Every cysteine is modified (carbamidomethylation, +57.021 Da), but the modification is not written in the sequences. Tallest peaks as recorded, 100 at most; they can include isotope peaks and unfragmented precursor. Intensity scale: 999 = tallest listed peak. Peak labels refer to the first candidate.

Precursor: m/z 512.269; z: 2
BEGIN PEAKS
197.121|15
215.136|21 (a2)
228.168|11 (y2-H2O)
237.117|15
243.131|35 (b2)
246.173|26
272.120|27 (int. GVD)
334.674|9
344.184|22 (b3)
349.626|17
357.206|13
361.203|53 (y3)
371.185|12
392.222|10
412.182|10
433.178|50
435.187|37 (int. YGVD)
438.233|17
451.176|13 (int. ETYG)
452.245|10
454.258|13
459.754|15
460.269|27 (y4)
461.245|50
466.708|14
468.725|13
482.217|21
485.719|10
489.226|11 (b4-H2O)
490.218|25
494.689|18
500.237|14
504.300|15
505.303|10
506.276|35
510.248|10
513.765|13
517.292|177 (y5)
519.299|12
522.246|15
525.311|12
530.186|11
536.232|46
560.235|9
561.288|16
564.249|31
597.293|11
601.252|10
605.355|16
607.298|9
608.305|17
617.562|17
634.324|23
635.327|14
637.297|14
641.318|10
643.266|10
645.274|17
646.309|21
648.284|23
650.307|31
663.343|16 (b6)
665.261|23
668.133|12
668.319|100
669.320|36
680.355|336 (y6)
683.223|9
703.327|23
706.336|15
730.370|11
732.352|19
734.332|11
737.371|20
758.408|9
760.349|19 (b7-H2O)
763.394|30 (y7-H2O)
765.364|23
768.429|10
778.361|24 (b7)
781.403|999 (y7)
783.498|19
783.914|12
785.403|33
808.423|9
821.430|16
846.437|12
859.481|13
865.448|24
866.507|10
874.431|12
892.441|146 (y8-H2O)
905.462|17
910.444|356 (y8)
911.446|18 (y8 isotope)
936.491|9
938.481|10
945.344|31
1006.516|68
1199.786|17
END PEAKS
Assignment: LETYGVDVK, probability 99%
Modifications: none
Elemental formula: C46H74N10O16
Matched intensity: 61%
Bonds covered: 7 of 8
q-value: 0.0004
From protein: NADH dehydrogenase [ubiquinone] 1 alpha subcomplex subunit 11 (PDIGIT_LOCUS11948, A0A9W4ULF5)
Position in protein: 180-188
Species: Periconia digitata
Peptide ends: one end was not made by the enzyme
Order not fixed by the main ion series: V8-K9

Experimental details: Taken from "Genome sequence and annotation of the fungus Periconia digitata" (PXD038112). The sample analysed here came from Periconia digitata. Sample details: strain: Y3 (CNCM I-4278); material: mycelium. Protease: trypsin. The spectra were recorded on timsTOF Pro.